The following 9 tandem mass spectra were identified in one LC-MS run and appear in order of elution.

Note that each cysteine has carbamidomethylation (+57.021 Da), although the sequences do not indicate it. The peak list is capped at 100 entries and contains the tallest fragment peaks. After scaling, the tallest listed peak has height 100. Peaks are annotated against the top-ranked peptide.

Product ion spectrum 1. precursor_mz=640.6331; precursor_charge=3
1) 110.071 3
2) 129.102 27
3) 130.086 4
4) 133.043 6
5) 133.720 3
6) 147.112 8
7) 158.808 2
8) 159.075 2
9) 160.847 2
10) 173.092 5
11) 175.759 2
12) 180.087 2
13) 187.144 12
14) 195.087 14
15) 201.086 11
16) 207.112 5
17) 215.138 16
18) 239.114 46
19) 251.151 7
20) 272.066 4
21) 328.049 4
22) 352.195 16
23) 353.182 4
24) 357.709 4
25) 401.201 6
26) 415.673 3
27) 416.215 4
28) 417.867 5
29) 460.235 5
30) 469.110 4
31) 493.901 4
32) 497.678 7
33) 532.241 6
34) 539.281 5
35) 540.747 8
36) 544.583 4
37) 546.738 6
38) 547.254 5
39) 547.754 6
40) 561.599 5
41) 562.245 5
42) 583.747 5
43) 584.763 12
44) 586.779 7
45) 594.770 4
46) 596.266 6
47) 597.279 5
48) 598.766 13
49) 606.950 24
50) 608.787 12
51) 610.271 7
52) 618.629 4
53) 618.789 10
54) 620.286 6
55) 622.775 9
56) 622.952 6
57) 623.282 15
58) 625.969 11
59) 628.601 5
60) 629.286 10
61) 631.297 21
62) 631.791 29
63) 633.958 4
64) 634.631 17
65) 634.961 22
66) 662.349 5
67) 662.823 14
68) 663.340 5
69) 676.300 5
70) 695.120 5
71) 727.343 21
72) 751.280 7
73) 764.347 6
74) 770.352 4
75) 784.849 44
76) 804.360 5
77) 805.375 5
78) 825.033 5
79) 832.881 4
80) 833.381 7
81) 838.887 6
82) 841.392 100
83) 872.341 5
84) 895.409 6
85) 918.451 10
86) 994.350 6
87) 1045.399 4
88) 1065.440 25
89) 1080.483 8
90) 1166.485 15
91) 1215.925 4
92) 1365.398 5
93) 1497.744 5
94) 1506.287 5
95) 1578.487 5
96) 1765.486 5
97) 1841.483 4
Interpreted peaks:
- 598.766: y(9)^2+
- 662.823: y(10)^2+
- 727.343: y(11)^2+
- 784.849: y(12)^2+
- 841.392: y(13)^2+
- 606.950: y(14)^3+
- 239.114: b(2)
- 352.195: b(3)
- 596.266: b(5)
- 832.881: y(13)-NH3^2+
- 634.631: precursor-H2O^3+
- 634.961: precursor-NH3^3+
- 110.071: Imm-H
- 133.043: Imm-C(cam)
- 833.381: y(13)-NH3^2+ iso1
Peptide call: THLDEKPYVCRECGR 90%
Mass error: -0.2 ppm
Bond coverage: 6 of 14
Measured neutral mass: 1918.877 Da

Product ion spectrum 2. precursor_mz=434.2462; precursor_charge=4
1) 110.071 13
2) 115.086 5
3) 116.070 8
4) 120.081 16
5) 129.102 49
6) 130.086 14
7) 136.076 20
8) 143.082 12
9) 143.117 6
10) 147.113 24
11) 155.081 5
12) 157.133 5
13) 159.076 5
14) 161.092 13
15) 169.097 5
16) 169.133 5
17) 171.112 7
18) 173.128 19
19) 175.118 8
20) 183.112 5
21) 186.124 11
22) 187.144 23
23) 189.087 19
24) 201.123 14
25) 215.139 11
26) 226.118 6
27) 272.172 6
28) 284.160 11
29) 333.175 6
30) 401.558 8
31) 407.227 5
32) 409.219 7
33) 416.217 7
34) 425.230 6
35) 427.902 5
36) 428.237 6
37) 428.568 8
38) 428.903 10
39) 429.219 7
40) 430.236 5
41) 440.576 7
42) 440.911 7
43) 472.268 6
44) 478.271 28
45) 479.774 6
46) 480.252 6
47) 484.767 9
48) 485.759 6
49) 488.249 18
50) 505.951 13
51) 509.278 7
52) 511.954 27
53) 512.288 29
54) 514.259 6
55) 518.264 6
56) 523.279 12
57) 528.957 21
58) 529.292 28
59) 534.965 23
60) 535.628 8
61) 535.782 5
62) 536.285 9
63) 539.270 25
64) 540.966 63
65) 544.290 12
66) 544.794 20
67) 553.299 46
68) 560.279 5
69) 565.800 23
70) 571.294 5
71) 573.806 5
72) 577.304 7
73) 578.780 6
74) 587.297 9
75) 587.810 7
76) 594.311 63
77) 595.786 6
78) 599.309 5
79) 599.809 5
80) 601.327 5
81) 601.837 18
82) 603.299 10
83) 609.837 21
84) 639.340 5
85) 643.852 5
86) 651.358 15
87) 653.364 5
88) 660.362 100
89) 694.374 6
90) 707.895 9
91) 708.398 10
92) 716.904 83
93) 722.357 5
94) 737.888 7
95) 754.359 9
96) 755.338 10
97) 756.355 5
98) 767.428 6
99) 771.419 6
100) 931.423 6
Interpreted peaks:
- 147.113: y(1)
- 333.175: y(3)
- 484.767: y(8)^2+
- 553.299: y(9)^2+
- 609.837: y(10)^2+
- 660.362: y(11)^2+
- 440.576: y(11)^3+
- 716.904: y(12)^2+
- 478.271: y(12)^3+
- 767.428: y(13)^2+
- 511.954: y(13)^3+
- 540.966: y(14)^3+
- 201.123: b(2)
- 129.102: y(1)-H2O
- 130.086: y(1)-NH3
- 416.217: y(4)-H2O
- 544.290: y(9)-H2O^2+
- 601.327: y(10)-NH3^2+
- 651.358: y(11)-H2O^2+
- 707.895: y(12)-H2O^2+
- 183.112: b(2)-H2O
- 284.160: b(3)-H2O
- 173.128: a(2)
- 159.076: int. TG
- 161.092: int. ST-CO
- 187.144: int. TL-CO
- 189.087: int. ST
- 215.139: int. TL
- 409.219: int. IHTG
- 110.071: Imm-H
- 440.911: y(11)^3+ iso1
- 512.288: y(13)^3+ iso1
- 708.398: y(12)-H2O^2+ iso1
Peptide call: ISTLTLHQRIHTGEK 99%
Mass error: -1.6 ppm
Bond coverage: 9 of 14
Measured neutral mass: 1732.956 Da

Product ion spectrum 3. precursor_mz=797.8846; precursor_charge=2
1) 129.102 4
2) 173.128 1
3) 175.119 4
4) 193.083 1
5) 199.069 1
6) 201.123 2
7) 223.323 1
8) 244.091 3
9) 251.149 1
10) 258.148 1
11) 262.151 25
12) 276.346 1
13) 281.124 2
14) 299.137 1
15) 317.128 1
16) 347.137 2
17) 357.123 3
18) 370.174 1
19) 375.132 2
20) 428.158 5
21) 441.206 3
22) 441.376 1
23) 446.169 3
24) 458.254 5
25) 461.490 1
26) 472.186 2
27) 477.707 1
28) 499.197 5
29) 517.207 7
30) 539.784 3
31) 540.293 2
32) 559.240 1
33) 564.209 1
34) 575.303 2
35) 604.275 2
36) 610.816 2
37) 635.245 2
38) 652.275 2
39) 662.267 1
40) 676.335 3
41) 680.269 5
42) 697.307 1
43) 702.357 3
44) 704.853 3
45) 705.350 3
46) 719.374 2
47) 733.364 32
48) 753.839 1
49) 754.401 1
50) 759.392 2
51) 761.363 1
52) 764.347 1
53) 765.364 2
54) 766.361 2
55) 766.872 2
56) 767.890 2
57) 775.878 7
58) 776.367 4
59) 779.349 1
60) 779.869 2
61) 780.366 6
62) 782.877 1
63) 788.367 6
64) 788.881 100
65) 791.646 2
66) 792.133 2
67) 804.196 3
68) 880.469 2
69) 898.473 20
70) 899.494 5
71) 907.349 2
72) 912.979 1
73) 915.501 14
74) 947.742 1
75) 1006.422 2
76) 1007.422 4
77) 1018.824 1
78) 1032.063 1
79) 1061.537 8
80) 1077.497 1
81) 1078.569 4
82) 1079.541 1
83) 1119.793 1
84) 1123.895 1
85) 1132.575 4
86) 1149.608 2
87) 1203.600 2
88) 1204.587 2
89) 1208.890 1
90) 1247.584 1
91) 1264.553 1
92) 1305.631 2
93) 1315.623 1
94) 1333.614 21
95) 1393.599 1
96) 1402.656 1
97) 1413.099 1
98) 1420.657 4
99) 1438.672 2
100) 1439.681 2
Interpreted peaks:
- 175.119: y(1)
- 262.151: y(2)
- 719.374: y(6)
- 915.501: y(8)
- 458.254: y(8)^2+
- 1078.569: y(9)
- 539.784: y(9)^2+
- 1149.608: y(10)
- 575.303: y(10)^2+
- 610.816: y(11)^2+
- 676.335: y(12)^2+
- 704.853: y(13)^2+
- 733.364: y(14)^2+
- 244.091: b(3)
- 375.132: b(4)
- 446.169: b(5)
- 517.207: b(6)
- 680.269: b(7)
- 1204.587: b(12)
- 1333.614: b(13)
- 1420.657: b(14)
- 702.357: y(6)-NH3
- 898.473: y(8)-NH3
- 1061.537: y(9)-NH3
- 1132.575: y(10)-NH3
- 1203.600: y(11)-NH3
- 357.123: b(4)-H2O
- 428.158: b(5)-H2O
- 499.197: b(6)-H2O
- 662.267: b(7)-H2O
- 1315.623: b(13)-H2O
- 1402.656: b(14)-H2O
- 347.137: a(4)
- 652.275: a(7)
- 1305.631: a(13)
- 788.881: precursor-H2O^2+
- 317.128: int. GGMA
- 705.350: y(13)^2+ iso1
Peptide call: EGGMAAYPVATRESR 99%
Mass error: -1.4 ppm
Bond coverage: 11 of 14
Measured neutral mass: 1593.755 Da

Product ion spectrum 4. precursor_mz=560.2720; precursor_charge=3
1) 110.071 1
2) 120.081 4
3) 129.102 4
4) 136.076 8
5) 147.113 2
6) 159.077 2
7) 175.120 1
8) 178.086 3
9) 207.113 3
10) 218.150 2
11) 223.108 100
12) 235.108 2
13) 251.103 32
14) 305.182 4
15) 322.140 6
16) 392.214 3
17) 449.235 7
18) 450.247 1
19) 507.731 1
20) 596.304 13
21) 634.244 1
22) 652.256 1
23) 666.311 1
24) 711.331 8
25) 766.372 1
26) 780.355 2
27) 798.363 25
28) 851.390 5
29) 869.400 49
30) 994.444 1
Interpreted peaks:
- 175.120: y(1)
- 994.444: y(9)
- 666.311: y(12)^2+
- 766.372: y(14)^2+
- 235.108: b(2)
- 449.235: b(4)
- 207.113: a(2)
- 110.071: Imm-H
- 120.081: Imm-F
Peptide call: FSITHVSDSDAESKR 90%
Mass error: -1.0 ppm
Bond coverage: 6 of 14
Measured neutral mass: 1677.794 Da

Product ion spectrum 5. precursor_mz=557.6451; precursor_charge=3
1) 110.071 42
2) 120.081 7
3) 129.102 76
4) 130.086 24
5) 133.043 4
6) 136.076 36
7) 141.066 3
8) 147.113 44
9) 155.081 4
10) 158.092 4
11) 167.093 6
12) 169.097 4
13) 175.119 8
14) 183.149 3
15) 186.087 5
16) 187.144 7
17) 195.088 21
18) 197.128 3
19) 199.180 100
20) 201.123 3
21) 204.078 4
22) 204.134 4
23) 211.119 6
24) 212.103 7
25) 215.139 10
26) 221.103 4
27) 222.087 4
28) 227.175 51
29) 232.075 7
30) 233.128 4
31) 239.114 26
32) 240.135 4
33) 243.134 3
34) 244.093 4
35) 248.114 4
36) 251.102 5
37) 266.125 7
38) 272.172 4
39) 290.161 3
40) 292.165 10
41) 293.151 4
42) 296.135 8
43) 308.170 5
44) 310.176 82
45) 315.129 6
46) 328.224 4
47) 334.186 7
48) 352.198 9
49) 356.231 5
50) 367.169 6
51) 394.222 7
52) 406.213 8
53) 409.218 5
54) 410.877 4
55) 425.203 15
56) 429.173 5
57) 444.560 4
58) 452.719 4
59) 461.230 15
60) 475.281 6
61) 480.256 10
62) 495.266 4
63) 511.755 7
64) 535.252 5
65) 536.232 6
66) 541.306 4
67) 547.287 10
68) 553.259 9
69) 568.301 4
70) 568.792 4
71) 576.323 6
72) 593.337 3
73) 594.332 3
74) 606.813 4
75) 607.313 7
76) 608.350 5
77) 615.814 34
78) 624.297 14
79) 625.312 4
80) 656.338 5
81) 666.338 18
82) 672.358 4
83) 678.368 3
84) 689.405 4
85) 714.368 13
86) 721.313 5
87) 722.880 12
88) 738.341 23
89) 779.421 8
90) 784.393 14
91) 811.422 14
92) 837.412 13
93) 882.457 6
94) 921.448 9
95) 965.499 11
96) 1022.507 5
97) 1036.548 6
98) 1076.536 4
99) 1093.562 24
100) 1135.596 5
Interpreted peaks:
- 147.113: y(1)
- 310.176: y(2)
- 425.203: y(3)
- 553.259: y(4)
- 624.297: y(5)
- 738.341: y(6)
- 837.412: y(7)
- 965.499: y(8)
- 1036.548: y(9)
- 1093.562: y(10)
- 547.287: y(10)^2+
- 615.814: y(11)^2+
- 666.338: y(12)^2+
- 444.560: y(12)^3+
- 722.880: y(13)^2+
- 779.421: y(14)^2+
- 227.175: b(2)
- 129.102: y(1)-H2O
- 130.086: y(1)-NH3
- 292.165: y(2)-H2O
- 293.151: y(2)-NH3
- 535.252: y(4)-H2O
- 536.232: y(4)-NH3
- 721.313: y(6)-NH3
- 1076.536: y(10)-NH3
- 606.813: y(11)-H2O^2+
- 714.368: y(13)-NH3^2+
- 199.180: a(2)
- 158.092: int. NA-CO
- 167.093: int. HG-CO
- 186.087: int. NA
- 187.144: int. LT-CO
- 195.088: int. HG
- 197.128: int. LT-H2O
- 211.119: int. TH-CO
- 215.139: int. LT
- 221.103: int. TH-H2O
- 239.114: int. TH
- 244.093: int. QD
- 266.125: int. HGA
- 296.135: int. THG
- 315.129: int. AQD
- 328.224: int. LLT
- 334.186: int. LTH-H2O
- 352.198: int. LTH
- 356.231: int. GAKV
- 394.222: int. HGAK
- 409.218: int. LTHG
- 429.173: int. NAQD
- 110.071: Imm-H
- 136.076: Imm-Y
Peptide call: LLLTHGAKVNAQDYK 99%
Mass error: -1.0 ppm
Bond coverage: 14 of 14
Measured neutral mass: 1669.913 Da

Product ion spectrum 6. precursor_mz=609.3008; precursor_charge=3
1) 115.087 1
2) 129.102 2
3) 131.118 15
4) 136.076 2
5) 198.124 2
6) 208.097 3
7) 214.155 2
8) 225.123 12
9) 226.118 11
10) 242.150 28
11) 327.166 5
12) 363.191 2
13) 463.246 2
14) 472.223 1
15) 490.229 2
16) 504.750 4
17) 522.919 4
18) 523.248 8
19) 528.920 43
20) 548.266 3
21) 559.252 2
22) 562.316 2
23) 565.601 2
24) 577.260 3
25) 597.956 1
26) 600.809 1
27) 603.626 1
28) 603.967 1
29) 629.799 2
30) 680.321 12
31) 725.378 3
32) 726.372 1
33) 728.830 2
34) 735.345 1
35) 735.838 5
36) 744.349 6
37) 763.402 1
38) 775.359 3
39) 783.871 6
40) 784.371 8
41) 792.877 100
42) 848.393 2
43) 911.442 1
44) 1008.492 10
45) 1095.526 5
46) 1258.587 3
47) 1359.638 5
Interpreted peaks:
- 463.246: y(3)
- 562.316: y(4)
- 725.378: y(5)
- 363.191: y(5)^2+
- 911.442: y(7)
- 1008.492: y(8)
- 504.750: y(8)^2+
- 1095.526: y(9)
- 548.266: y(9)^2+
- 1258.587: y(10)
- 629.799: y(10)^2+
- 1359.638: y(11)
- 680.321: y(11)^2+
- 744.349: y(12)^2+
- 792.877: y(13)^2+
- 528.920: y(13)^3+
- 242.150: b(2)
- 129.102: y(1)-H2O
- 735.345: y(12)-H2O^2+
- 735.838: y(12)-NH3^2+
- 783.871: y(13)-H2O^2+
- 784.371: y(13)-NH3^2+
- 848.393: y(14)-NH3^2+
- 225.123: b(2)-NH3
- 214.155: a(2)
- 603.626: precursor-NH3^3+
- 198.124: int. QP-CO
- 226.118: int. QP
- 327.166: int. PQT
- 490.229: int. PQTY
- 577.260: int. PQTYS
- 136.076: Imm-Y
Peptide call: LQPQTYSPGEYVCRK 99%
Mass error: -1.3 ppm
Bond coverage: 10 of 14
Measured neutral mass: 1824.881 Da

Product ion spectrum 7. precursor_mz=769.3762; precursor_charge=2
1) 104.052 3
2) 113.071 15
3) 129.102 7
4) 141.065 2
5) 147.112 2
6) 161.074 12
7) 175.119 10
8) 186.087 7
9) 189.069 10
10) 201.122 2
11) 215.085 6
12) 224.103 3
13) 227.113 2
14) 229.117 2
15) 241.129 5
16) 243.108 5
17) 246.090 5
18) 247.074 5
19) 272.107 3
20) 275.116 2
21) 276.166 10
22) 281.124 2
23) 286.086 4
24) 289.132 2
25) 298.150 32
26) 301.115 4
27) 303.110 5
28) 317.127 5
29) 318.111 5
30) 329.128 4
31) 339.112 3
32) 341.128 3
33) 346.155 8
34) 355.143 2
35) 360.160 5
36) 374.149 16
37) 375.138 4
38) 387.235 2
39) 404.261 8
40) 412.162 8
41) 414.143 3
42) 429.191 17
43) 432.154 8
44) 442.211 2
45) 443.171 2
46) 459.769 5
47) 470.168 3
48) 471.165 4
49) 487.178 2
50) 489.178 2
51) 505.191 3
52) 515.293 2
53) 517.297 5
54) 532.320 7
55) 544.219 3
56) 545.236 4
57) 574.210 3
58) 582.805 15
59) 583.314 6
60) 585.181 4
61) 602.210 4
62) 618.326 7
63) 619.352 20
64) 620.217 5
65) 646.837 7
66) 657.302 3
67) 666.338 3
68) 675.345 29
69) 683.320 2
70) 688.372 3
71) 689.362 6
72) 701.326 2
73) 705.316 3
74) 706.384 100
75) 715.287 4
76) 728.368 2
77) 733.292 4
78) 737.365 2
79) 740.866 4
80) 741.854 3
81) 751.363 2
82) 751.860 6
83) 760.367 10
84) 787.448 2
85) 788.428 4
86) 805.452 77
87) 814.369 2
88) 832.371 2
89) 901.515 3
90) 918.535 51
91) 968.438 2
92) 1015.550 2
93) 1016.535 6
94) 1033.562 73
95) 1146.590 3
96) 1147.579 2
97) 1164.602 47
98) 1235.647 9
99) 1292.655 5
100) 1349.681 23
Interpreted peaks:
- 175.119: y(1)
- 276.166: y(2)
- 404.261: y(3)
- 532.320: y(4)
- 619.352: y(5)
- 706.384: y(6)
- 805.452: y(7)
- 918.535: y(8)
- 459.769: y(8)^2+
- 1033.562: y(9)
- 1164.602: y(10)
- 582.805: y(10)^2+
- 1235.647: y(11)
- 618.326: y(11)^2+
- 1292.655: y(12)
- 646.837: y(12)^2+
- 1349.681: y(13)
- 675.345: y(13)^2+
- 740.866: y(14)^2+
- 189.069: b(2)
- 246.090: b(3)
- 303.110: b(4)
- 374.149: b(5)
- 505.191: b(6)
- 620.217: b(7)
- 832.371: b(9)
- 387.235: y(3)-NH3
- 515.293: y(4)-NH3
- 688.372: y(6)-H2O
- 689.362: y(6)-NH3
- 787.448: y(7)-H2O
- 788.428: y(7)-NH3
- 901.515: y(8)-NH3
- 1015.550: y(9)-H2O
- 1016.535: y(9)-NH3
- 1146.590: y(10)-H2O
- 1147.579: y(10)-NH3
- 666.338: y(13)-H2O^2+
- 487.178: b(6)-H2O
- 602.210: b(7)-H2O
- 715.287: b(8)-H2O
- 161.074: a(2)
- 275.116: a(4)
- 346.155: a(5)
- 760.367: precursor-H2O^2+
- 186.087: int. GGA
- 201.122: int. DL-CO
- 229.117: int. DL
- 247.074: int. MD
- 317.127: int. MGGA
- 318.111: int. AMD
- 360.160: int. MDL
- 104.052: Imm-M
Peptide call: GMGGAMDLVSSQKTR 99%
Mass error: -0.6 ppm
Bond coverage: 14 of 14
Measured neutral mass: 1536.738 Da

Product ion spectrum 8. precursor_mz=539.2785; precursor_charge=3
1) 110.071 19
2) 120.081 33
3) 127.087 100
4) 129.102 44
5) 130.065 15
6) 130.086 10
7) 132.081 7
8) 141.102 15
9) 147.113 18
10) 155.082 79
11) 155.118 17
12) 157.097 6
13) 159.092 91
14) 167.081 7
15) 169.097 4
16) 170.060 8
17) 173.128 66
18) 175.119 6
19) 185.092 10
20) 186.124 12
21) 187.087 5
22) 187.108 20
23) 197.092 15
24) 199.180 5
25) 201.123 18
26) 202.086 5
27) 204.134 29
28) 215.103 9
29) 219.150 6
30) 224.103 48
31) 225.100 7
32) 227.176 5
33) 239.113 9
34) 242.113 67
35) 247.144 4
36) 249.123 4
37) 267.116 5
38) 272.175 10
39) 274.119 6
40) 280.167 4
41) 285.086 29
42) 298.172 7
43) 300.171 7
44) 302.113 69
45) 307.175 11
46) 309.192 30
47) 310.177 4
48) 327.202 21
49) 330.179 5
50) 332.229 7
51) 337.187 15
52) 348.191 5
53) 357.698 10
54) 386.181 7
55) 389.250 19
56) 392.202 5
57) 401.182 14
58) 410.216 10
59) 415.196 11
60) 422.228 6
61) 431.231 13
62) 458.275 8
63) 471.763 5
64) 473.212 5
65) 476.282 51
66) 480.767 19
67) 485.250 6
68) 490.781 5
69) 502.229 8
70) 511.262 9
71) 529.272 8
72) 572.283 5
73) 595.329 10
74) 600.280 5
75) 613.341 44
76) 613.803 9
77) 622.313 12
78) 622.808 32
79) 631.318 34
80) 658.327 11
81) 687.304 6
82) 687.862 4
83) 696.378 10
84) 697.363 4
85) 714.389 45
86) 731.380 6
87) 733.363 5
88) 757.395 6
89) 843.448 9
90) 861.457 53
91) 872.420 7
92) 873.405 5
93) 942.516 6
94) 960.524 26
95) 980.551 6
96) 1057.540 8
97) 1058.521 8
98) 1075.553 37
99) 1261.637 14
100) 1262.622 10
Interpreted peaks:
- 147.113: y(1)
- 204.134: y(2)
- 332.229: y(3)
- 389.250: y(4)
- 476.282: y(5)
- 613.341: y(6)
- 307.175: y(6)^2+
- 714.389: y(7)
- 357.698: y(7)^2+
- 861.457: y(8)
- 431.231: y(8)^2+
- 960.524: y(9)
- 480.767: y(9)^2+
- 1075.553: y(10)
- 1261.637: y(11)
- 631.318: y(11)^2+
- 687.862: y(12)^2+
- 731.380: y(13)^2+
- 155.082: b(2)
- 242.113: b(3)
- 129.102: y(1)-H2O
- 130.086: y(1)-NH3
- 186.124: y(2)-H2O
- 187.108: y(2)-NH3
- 458.275: y(5)-H2O
- 595.329: y(6)-H2O
- 298.172: y(6)-H2O^2+
- 696.378: y(7)-H2O
- 697.363: y(7)-NH3
- 843.448: y(8)-H2O
- 422.228: y(8)-H2O^2+
- 942.516: y(9)-H2O
- 471.763: y(9)-H2O^2+
- 1057.540: y(10)-H2O
- 1058.521: y(10)-NH3
- 529.272: y(10)-H2O^2+
- 622.313: y(11)-H2O^2+
- 622.808: y(11)-NH3^2+
- 224.103: b(3)-H2O
- 337.187: b(4)-H2O
- 127.087: a(2)
- 157.097: int. PS-CO
- 167.081: int. PS-H2O
- 173.128: int. SI-CO
- 185.092: int. PS
- 201.123: int. SI
- 215.103: int. DV
- 219.150: int. VF-CO
- 225.100: int. HS
- 239.113: int. TH
- 247.144: int. VF
- 249.123: int. FT
- 272.175: int. IW-CO
- 274.119: int. WD-CO
- 300.171: int. IW
- 302.113: int. WD
- 330.179: int. SGKG
- 348.191: int. VFT
- 386.181: int. FTH
- 401.182: int. WDV
- 410.216: int. HSGK
- 415.196: int. IWD
- 473.212: int. FTHS
- 485.250: int. VFTH
- 502.229: int. SIWD
- 110.071: Imm-H
- 120.081: Imm-F
- 159.092: Imm-W
Peptide call: GPSIWDVFTHSGKGK 99%
Mass error: -1.1 ppm
Bond coverage: 13 of 14
Measured neutral mass: 1614.814 Da

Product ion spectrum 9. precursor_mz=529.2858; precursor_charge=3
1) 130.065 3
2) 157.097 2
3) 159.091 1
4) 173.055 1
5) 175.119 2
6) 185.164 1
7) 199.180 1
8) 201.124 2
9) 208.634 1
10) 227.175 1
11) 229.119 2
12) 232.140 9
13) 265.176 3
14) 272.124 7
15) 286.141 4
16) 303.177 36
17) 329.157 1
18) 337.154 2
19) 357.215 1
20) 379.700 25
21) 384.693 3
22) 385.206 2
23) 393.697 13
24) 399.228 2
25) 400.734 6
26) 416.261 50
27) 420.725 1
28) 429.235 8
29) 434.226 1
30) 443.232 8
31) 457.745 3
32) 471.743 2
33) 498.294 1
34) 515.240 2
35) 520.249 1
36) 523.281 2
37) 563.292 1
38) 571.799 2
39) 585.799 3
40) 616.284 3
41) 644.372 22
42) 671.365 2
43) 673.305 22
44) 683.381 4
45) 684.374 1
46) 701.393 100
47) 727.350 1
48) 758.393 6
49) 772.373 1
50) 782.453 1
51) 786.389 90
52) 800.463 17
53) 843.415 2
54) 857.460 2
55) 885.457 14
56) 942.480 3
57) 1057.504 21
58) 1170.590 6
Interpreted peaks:
- 175.119: y(1)
- 232.140: y(2)
- 303.177: y(3)
- 416.261: y(4)
- 208.634: y(4)^2+
- 265.176: y(5)^2+
- 644.372: y(6)
- 701.393: y(7)
- 800.463: y(8)
- 400.734: y(8)^2+
- 173.055: b(2)
- 329.157: b(3)
- 515.240: b(4)
- 616.284: b(5)
- 673.305: b(6)
- 337.154: b(6)^2+
- 786.389: b(7)
- 393.697: b(7)^2+
- 885.457: b(8)
- 443.232: b(8)^2+
- 942.480: b(9)
- 471.743: b(9)^2+
- 1057.504: b(10)
- 1170.590: b(11)
- 585.799: b(11)^2+
- 683.381: y(7)-H2O
- 782.453: y(8)-H2O
- 384.693: b(7)-H2O^2+
- 434.226: b(8)-H2O^2+
- 520.249: b(10)-H2O^2+
- 758.393: a(7)
- 857.460: a(8)
- 523.281: precursor-H2O^3+
- 157.097: int. VG
- 199.180: int. LL-CO
- 201.124: int. DL-CO
- 227.175: int. LL
- 229.119: int. DL
- 272.124: int. VGD
- 286.141: int. GDL
- 385.206: int. LVGD
- 159.091: Imm-W
Peptide call: DGRWTGLVGDLLAGR 99%
Mass error: -1.1 ppm
Bond coverage: 13 of 14
Measured neutral mass: 1584.836 Da

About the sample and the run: Sample details: run type: standard. Acquired with HCD fragmentation. The peptides are synthetic standards.